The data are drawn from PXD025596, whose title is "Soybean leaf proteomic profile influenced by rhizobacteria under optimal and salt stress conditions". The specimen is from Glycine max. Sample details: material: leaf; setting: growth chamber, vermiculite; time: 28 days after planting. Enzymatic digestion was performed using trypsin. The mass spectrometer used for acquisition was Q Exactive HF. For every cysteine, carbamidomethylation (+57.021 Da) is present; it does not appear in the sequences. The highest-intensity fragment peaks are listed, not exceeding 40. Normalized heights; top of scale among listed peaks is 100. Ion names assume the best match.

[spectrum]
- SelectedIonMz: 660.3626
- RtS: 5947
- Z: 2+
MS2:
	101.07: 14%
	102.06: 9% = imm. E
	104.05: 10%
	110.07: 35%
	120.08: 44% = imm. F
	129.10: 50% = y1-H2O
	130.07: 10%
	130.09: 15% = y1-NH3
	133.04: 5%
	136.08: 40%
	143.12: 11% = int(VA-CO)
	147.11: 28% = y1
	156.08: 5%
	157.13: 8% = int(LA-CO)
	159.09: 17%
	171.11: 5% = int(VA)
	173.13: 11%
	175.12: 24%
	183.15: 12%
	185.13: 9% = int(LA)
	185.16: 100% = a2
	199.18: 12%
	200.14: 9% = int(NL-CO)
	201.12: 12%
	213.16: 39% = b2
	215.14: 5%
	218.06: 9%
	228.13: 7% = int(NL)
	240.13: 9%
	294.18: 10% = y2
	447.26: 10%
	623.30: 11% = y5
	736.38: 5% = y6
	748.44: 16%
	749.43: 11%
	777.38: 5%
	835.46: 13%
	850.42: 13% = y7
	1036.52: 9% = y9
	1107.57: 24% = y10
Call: IVASVNLAEEFK
Confidence: 0.99
Modifications: none; Formula: C60H98N14O19